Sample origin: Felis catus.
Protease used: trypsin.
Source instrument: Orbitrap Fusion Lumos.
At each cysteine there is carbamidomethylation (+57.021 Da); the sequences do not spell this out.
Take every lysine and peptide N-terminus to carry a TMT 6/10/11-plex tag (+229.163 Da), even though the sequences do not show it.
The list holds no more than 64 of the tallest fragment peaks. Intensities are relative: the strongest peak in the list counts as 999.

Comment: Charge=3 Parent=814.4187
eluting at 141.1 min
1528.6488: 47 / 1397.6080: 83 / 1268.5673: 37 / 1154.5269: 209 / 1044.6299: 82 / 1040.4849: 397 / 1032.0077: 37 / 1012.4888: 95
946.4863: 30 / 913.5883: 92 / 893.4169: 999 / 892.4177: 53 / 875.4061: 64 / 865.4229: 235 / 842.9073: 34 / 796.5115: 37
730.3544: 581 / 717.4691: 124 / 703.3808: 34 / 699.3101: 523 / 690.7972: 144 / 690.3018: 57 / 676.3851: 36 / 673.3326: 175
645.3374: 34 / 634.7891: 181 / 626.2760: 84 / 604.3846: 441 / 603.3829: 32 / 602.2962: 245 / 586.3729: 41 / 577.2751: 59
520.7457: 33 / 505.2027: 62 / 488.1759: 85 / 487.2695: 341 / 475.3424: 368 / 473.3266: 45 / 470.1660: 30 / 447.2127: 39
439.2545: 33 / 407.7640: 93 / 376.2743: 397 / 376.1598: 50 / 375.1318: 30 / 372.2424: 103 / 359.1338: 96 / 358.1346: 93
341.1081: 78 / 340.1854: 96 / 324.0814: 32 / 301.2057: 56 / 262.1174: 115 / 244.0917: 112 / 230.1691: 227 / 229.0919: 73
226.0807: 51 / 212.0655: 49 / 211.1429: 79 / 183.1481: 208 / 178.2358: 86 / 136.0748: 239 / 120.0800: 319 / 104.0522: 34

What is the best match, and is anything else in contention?
AAN[Deamidated]DAGYFNNEMVPIEVK 99%

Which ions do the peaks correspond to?
376.2743 y1; 475.3424 y2; 604.3846 y3; 717.4691 y4; 407.7640 y5²⁺; 913.5883 y6; 1044.6299 y7; 301.2057 b1; 372.2424 b2; 487.2695 b3; 602.2962 b4; 673.3326 b5; 730.3544 b6; 893.4169 b7; 1040.4849 b8; 1154.5269 b9; 1268.5673 b10; 1397.6080 b11; 1528.6488 b12; 586.3729 y3-H2O; 796.5115 y5-H2O; 875.4061 b7-H2O; 645.3374 a5; 865.4229 a7; 1012.4888 a8; 183.1481 int PI-CO; 211.1429 int PI; 226.0807 int NE-H2O; 229.0919 int NN; 244.0917 int NE; 262.1174 int FN; 340.1854 int PIE; 358.1346 int NNE; 375.1318 int NEM; 376.1598 int FNN; 439.2545 int VPIE; 505.2027 int FNNE; 104.0522 imm M; 120.0800 imm F; 136.0748 imm Y; 230.1691 tag ion

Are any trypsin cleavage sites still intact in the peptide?
It has none.

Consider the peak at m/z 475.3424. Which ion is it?
m/z 475.3424 is due to y2, that is, the last 2 residues (VK), charge 1+.

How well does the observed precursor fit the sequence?
The theoretical value, m/z 814.4189, yields a relative error of -0.3 ppm.